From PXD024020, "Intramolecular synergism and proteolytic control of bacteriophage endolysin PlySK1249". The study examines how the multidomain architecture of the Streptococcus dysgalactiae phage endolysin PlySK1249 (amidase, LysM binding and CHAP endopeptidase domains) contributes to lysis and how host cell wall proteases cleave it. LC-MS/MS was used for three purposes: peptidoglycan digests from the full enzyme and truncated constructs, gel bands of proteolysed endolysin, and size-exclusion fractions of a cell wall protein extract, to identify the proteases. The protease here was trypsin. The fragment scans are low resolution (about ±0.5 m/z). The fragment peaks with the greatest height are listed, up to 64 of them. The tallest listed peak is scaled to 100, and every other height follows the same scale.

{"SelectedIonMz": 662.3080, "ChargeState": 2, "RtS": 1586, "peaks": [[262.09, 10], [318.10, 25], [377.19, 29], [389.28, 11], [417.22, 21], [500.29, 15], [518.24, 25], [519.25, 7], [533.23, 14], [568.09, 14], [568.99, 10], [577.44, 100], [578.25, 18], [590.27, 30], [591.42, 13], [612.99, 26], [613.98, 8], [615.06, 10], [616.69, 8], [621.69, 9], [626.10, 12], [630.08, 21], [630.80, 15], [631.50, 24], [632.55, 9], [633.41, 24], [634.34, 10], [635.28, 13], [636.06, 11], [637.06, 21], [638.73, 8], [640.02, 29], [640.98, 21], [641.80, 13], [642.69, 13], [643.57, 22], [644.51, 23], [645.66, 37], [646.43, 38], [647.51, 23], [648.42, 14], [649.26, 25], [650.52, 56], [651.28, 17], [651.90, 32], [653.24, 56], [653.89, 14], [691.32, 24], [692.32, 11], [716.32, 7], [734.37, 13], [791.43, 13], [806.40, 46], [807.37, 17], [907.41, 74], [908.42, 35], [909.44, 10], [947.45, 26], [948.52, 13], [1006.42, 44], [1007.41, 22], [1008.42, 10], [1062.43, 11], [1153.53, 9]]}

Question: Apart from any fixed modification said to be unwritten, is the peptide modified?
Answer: Yes. On the peptide: oxidation on M3.

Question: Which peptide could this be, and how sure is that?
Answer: VAM[Oxidation]VTDTGGVDDK
Estimated confidence: 0.99

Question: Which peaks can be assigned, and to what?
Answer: 262.09 -> y2, 318.10 -> b3, 377.19 -> y3, 389.28 -> a4, 417.22 -> b4, 500.29 -> b5-H2O, 518.24 -> b5, 519.25 -> b5+i, 533.23 -> y5, 577.44 -> y11(2+), 590.27 -> y6, 591.42 -> y6+i, 612.99 -> y12(2+), 633.41 -> b6, 634.34 -> b6+i, 653.24 -> prec-H2O(2+), 691.32 -> y7, 692.32 -> y7+i, 716.32 -> b7-H2O, 734.37 -> b7, 791.43 -> b8, 806.40 -> y8, 807.37 -> y8+i, 907.41 -> y9, 908.42 -> y9+i, 947.45 -> b10, 948.52 -> b10+i, 1006.42 -> y10, 1007.41 -> y10+i, 1062.43 -> b11, 1153.53 -> y11